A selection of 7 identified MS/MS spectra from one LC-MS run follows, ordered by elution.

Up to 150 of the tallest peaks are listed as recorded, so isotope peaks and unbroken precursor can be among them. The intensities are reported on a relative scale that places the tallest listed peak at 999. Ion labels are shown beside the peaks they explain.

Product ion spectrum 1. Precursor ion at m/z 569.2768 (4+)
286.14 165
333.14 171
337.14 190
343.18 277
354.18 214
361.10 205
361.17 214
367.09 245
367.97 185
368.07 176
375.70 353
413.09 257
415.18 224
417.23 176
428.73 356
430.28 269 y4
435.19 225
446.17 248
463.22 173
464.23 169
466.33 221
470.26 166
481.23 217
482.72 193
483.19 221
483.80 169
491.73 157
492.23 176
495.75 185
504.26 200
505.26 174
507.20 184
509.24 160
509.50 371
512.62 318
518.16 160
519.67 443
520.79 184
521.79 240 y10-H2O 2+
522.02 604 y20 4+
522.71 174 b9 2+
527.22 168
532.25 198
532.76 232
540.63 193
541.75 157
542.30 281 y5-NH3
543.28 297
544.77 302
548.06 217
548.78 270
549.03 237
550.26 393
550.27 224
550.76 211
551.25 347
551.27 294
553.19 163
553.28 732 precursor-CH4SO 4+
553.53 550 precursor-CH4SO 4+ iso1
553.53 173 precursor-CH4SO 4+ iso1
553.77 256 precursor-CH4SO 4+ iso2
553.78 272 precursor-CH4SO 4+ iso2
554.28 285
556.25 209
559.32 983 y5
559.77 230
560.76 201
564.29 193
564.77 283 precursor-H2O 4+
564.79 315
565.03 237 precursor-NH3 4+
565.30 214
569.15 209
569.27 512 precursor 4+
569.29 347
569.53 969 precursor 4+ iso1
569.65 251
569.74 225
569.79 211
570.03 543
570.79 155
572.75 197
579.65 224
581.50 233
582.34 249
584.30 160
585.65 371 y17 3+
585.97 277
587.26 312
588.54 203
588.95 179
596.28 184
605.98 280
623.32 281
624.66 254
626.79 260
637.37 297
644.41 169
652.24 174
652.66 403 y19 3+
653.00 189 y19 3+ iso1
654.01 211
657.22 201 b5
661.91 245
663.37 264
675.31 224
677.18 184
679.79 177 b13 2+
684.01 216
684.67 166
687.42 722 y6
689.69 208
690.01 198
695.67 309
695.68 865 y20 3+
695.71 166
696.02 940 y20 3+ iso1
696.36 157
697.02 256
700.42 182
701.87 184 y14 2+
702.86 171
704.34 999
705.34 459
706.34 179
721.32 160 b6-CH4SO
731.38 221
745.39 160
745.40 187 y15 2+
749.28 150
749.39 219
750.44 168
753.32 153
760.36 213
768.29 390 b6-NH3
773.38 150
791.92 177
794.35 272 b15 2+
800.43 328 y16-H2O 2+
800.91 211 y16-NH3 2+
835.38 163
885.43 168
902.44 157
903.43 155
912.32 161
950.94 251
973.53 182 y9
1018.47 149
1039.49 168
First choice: (+42.01)-M(+15.99)ESNHKSGDGLSGTQKEAALR
Confidence in the match: 98%

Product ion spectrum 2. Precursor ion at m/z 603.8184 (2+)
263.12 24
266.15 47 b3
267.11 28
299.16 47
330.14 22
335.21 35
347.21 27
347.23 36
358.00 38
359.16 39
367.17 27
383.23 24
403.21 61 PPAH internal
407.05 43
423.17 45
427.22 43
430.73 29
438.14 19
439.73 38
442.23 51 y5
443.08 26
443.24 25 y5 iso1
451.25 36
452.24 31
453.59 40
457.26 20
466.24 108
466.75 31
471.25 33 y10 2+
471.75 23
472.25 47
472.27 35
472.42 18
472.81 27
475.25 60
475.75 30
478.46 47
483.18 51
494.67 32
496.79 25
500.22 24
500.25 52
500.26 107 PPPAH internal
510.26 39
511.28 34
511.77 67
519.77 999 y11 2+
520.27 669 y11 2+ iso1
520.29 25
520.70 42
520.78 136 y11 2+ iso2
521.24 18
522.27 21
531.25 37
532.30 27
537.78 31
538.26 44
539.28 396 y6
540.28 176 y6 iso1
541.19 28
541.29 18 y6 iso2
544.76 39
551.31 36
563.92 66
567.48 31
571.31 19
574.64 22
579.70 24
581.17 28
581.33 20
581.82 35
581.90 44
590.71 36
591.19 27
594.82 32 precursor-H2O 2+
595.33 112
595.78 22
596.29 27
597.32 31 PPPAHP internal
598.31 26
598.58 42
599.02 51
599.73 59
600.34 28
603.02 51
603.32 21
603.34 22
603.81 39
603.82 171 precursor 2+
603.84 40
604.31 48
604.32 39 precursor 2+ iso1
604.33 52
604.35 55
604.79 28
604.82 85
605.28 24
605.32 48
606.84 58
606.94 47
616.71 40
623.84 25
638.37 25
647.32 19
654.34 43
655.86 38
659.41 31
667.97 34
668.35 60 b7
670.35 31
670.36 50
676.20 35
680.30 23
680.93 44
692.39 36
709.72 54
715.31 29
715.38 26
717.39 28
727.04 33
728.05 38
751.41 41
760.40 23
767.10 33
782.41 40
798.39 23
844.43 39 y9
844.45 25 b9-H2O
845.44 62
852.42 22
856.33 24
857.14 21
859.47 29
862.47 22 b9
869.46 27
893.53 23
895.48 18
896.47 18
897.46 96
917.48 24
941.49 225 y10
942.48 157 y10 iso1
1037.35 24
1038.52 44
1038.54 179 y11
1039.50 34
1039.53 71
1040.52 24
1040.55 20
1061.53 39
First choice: PAPPPAHPPPSAA
Confidence in the match: 90%

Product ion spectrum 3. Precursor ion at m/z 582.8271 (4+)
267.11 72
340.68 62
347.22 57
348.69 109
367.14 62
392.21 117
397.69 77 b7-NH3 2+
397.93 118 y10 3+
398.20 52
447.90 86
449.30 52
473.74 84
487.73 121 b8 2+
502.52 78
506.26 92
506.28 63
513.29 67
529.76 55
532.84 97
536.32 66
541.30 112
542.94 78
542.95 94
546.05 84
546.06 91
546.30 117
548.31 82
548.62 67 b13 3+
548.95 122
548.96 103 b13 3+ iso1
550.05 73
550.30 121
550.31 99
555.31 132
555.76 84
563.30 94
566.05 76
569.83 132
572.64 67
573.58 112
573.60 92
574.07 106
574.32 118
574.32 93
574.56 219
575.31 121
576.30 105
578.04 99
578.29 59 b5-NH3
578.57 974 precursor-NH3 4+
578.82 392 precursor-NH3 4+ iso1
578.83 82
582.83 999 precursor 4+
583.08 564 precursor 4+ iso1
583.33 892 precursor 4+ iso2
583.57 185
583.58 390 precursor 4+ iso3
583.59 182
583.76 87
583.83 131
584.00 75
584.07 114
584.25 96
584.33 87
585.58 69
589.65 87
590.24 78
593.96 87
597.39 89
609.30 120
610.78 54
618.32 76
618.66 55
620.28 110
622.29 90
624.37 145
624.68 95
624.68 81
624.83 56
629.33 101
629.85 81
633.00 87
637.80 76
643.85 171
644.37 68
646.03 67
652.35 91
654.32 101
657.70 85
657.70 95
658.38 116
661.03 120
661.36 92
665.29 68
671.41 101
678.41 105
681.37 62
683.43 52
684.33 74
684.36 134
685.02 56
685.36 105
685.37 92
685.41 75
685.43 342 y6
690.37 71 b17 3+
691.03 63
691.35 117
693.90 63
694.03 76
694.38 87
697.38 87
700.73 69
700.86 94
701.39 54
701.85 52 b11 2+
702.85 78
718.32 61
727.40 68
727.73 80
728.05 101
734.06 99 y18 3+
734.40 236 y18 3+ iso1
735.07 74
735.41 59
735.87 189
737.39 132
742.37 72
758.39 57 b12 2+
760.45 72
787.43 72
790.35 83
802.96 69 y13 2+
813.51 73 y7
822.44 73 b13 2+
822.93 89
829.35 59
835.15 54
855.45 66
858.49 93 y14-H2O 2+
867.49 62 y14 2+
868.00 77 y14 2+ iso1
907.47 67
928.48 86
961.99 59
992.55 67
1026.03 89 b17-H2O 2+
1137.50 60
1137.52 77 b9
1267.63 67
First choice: KTEVHESYYKHLKPLQSKL
Confidence in the match: 90%

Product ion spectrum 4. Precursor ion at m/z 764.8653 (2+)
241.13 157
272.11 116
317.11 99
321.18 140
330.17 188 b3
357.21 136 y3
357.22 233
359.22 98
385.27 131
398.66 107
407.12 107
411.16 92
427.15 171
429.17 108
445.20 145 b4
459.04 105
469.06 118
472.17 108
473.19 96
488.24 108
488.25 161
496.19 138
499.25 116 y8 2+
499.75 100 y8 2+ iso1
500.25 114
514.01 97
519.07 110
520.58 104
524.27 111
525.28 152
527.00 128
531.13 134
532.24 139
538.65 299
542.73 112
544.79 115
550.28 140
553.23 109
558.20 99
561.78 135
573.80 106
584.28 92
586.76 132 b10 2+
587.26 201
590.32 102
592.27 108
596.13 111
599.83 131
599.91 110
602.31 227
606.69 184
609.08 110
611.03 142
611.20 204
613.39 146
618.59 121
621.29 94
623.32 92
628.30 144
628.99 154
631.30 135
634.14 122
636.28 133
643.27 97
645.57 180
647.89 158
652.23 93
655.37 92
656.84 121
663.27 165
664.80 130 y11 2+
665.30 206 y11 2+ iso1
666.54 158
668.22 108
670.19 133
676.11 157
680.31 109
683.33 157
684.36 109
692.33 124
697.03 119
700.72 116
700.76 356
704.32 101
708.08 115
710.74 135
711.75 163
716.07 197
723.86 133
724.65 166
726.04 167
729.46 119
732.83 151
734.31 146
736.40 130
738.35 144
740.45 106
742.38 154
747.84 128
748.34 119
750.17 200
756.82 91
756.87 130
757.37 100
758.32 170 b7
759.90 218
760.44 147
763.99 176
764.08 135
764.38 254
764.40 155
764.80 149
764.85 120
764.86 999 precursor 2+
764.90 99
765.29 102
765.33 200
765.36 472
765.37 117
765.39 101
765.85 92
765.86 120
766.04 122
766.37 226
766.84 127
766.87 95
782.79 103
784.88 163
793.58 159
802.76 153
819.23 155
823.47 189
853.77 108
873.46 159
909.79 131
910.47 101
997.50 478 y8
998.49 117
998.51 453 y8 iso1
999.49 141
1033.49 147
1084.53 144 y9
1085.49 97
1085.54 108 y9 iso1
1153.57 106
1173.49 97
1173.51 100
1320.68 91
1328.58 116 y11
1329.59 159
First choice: SLEDSPEEREPLQ
Confidence in the match: 90%

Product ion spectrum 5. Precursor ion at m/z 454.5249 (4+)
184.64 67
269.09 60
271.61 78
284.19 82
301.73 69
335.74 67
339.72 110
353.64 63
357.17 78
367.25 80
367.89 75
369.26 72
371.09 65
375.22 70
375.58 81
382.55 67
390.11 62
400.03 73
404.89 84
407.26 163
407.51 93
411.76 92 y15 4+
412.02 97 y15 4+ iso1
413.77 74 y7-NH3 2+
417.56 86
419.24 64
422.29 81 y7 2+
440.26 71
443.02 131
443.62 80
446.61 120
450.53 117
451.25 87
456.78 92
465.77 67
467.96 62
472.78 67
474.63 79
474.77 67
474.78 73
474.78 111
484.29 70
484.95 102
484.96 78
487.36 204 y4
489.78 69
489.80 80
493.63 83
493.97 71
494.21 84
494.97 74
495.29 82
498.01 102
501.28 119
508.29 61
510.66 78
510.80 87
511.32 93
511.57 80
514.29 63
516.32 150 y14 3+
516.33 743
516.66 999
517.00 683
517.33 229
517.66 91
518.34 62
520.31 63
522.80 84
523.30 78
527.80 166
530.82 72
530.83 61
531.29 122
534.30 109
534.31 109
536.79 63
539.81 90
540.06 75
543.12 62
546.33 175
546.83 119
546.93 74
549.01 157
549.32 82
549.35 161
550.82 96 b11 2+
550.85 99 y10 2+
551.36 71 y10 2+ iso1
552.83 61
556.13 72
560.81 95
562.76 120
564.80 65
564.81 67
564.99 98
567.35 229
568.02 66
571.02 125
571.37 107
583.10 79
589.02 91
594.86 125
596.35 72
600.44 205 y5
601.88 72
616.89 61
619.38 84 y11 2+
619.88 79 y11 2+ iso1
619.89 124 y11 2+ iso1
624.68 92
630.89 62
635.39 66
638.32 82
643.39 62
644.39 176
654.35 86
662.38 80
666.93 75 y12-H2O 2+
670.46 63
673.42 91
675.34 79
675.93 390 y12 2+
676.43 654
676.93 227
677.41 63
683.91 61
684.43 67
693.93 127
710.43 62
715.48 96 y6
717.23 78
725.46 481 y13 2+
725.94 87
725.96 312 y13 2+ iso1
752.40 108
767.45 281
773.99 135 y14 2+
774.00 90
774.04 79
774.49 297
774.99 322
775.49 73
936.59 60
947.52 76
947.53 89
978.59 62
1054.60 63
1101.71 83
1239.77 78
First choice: NGPPVIHSGIKDLKVLK
Confidence in the match: 99%

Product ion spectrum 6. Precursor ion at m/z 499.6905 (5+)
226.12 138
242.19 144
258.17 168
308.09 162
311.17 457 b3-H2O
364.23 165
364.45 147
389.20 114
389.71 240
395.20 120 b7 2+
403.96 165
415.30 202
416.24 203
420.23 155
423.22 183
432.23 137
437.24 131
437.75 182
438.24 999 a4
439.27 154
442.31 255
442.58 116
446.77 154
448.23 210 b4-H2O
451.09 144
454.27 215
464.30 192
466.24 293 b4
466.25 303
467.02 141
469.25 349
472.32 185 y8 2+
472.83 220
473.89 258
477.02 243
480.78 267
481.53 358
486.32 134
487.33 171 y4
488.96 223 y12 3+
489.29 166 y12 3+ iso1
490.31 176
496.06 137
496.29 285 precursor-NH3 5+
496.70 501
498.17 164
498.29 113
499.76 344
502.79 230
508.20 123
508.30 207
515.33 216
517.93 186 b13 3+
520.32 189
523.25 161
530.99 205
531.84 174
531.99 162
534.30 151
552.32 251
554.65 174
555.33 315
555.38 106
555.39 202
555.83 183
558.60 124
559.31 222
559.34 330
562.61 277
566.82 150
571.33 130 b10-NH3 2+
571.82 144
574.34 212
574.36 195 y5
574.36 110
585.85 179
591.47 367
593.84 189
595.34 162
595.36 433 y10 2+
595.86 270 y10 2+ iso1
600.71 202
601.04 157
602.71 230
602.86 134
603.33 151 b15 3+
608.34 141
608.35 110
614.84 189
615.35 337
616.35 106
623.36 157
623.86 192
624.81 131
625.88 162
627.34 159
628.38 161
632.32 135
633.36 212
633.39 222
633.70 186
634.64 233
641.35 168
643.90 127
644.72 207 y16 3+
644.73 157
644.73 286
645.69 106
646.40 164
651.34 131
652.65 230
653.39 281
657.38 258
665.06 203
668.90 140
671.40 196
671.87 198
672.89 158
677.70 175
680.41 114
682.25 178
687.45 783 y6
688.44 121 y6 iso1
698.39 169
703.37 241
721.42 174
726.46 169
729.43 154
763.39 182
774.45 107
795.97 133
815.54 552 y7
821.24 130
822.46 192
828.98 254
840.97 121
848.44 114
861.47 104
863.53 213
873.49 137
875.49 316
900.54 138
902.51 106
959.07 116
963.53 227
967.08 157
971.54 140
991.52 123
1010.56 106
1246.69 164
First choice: (+42.01)-SKAHPPELKKFMDKKLSLKLN
Confidence in the match: 90%

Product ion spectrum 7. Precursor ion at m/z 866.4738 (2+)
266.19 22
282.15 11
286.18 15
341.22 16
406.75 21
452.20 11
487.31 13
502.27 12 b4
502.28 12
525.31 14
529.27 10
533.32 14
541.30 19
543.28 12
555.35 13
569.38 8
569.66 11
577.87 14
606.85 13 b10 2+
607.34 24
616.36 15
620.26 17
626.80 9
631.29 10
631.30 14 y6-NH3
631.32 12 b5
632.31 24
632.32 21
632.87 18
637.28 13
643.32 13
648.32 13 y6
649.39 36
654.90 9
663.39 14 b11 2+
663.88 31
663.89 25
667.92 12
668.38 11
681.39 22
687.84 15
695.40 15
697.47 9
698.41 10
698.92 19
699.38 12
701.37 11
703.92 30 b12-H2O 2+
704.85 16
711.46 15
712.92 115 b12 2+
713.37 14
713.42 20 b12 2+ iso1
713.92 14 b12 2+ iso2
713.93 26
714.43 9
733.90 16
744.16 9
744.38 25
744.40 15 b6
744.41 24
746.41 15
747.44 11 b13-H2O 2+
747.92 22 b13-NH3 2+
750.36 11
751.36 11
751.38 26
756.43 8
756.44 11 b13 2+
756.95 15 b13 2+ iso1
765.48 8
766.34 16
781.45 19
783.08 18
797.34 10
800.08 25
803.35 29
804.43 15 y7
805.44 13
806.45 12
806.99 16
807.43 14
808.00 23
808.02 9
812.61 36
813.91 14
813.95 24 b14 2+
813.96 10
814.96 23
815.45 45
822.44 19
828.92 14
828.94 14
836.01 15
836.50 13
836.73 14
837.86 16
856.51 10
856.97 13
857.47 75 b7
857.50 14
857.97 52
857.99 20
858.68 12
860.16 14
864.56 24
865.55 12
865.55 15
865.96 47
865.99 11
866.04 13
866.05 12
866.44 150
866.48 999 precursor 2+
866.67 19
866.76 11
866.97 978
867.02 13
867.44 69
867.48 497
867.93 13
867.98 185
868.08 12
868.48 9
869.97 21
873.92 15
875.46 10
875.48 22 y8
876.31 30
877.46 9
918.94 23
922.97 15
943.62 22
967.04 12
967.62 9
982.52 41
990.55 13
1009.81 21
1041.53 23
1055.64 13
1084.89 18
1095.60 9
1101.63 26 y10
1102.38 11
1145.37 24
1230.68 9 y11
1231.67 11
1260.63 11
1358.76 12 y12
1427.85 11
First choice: EIMKELIARQIVSDS
Confidence in the match: 99%

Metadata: Organism of origin: Mus musculus. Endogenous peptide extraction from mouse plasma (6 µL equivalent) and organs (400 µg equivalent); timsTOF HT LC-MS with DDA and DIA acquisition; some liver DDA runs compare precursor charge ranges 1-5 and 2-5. Recorded for this sample: material: liver; extract: endogenous peptide extract. No protease was used to prepare these peptides. The instrument in this experiment was timsTOF HT.